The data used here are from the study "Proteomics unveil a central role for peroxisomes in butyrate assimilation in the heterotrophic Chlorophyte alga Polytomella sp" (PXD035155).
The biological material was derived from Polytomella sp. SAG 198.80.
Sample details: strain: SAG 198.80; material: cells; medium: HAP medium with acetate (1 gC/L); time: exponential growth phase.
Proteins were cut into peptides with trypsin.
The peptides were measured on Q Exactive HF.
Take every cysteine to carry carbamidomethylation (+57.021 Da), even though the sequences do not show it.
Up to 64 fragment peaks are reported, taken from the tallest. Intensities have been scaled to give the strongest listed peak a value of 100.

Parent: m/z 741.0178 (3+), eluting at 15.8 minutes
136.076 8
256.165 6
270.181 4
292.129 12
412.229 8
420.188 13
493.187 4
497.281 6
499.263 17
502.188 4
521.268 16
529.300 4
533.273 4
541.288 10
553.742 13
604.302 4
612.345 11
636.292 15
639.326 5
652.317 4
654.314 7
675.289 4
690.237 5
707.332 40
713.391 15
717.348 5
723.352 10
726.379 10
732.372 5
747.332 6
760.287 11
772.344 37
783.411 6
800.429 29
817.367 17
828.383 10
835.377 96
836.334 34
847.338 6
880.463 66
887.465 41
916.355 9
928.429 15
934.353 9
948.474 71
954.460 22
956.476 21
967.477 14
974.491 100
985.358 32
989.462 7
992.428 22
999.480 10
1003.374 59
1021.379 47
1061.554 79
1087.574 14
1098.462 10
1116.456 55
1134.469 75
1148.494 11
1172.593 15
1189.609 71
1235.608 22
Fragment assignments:
| m/z | ion |
|---|---|
| 412.229 | y3 +HQK |
| 499.263 | y4 +S |
| 612.345 | y5 +L |
| 713.391 | y6 +T |
| 800.429 | y7 +S |
| 887.465 | y8 +S |
| 974.491 | y9 +S |
| 1087.574 | y10 +L |
| 292.129 | b3 +FGS |
| 760.287 | b7 |
| 934.353 | b9 +SS |
| 1021.379 | b10 +S |
| 1134.469 | b11 +L |
| 956.476 | y9-18 |
| 1003.374 | b10-18 |
| 502.188 | b10-18^2 |
| 1116.456 | b11-18 |
Candidate sequences:
* FGSESHDSSSLLSSSTLSHQK 0.99
Chemical formula: C92H145N27O37
Precursor mass error: +0.9 ppm
Matched intensity: 37%
Cleavages seen: 12 of 20
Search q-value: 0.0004
From protein: Alpha,alpha-trehalose-phosphate synthase (UDP-forming) (PPAR00522_LOCUS19753, A0A7S0VJU0)
Position in protein: 590-610
Observed mass: 2220.032 Da
Likely interfering peptide: YQQLLQADSTASR (2+, m/z 740.88): b3 420.188, y5 521.268, b4 533.273, y6 636.292, y7 707.332, y9 948.474, y10 1061.554, y11 1189.609